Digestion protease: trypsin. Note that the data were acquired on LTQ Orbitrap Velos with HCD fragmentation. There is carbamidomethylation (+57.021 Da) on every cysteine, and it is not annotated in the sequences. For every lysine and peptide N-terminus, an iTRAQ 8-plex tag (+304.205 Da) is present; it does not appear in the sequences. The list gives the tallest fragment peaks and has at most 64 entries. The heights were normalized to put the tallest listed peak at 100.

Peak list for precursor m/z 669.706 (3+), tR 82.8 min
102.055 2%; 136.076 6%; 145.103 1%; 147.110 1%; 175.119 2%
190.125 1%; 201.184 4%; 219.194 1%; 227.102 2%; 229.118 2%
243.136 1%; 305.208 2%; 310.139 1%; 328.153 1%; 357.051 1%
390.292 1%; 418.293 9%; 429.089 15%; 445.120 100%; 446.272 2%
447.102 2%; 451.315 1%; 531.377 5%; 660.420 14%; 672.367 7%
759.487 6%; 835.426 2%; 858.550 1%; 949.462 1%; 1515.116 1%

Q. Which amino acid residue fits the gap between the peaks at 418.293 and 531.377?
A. The gap equals 113.084 and corresponds to leucine or isoleucine (L/I), which has a residue mass of 113.084.

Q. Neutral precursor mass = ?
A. In daltons, 2006.096, from (m/z − 1.00728) × 3.

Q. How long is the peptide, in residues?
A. It has 15 residues.

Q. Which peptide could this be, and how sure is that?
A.
1. IIEVVEANYPETLGR	very high, 99%

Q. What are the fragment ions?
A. 175.119 -> y1 | 446.272 -> y4 | 672.367 -> y6 | 835.426 -> y7 | 949.462 -> y8 | 418.293 -> b1 | 531.377 -> b2 | 660.420 -> b3 | 759.487 -> b4 | 858.550 -> b5 | 390.292 -> a1 | 310.139 -> int(PET-H2O) | 328.153 -> int(PET) | 102.055 -> E immonium | 136.076 -> Y immonium | 305.208 -> intact tag

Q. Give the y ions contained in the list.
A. y1, y4, y6, y7 and y8.

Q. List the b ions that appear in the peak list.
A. b1, b2, b3, b4 and b5.